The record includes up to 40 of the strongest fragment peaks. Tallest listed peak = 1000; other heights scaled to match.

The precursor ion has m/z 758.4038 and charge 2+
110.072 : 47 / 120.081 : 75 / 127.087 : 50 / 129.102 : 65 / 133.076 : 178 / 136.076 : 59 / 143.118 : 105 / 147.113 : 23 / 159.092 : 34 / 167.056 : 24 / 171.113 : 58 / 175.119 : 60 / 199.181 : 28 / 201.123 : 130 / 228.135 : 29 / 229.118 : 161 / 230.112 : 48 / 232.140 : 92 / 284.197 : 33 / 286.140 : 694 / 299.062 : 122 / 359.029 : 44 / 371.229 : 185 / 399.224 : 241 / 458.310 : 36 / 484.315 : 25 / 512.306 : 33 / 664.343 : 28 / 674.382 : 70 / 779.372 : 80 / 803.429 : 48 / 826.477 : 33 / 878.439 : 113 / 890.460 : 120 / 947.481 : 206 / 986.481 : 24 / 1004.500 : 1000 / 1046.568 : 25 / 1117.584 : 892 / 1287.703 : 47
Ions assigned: y1 +R (175.12); y2 +G (232.14); y4 +LI (458.31); y6 +SE (674.38); y7 +E (803.43); y8 +S (890.46); y9 +G (947.48); y10 +G (1004.50); y11 +L (1117.58); b2 +DL (229.12); b3 +G (286.14); b4 +I (399.22); b5 +L (512.31); y10-18 (986.48); a2 (201.12); a4 (371.23); a5 (484.32); int LG-28 (143.12); int LG (171.11); int LGG (228.14); int LGI (284.20)
Hits:
1. DLGILGGSESELIGR | very high
Modified residues: none | Formula: C64H110N18O24 | Calculated mass: 1514.7940 Da | Mass error: -0.7 ppm | Residues whose order the peaks leave open: D1-L2, S10-E11

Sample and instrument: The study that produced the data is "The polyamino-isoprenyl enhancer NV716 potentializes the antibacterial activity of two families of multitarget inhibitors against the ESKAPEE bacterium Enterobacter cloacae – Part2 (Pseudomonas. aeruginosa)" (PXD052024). Organism(s): Pseudomonas aeruginosa BWHPSA046. Recorded for this sample: strain: PAO1; material: total cell lysate; extract: streptavidin enrichment of desthiobiotin-clicked proteins. The peptides result from digestion with trypsin. What were the spectra measured on? Q Exactive Plus. Where isotope peaks gave a fragment's charge, it was converted to its singly charged m/z.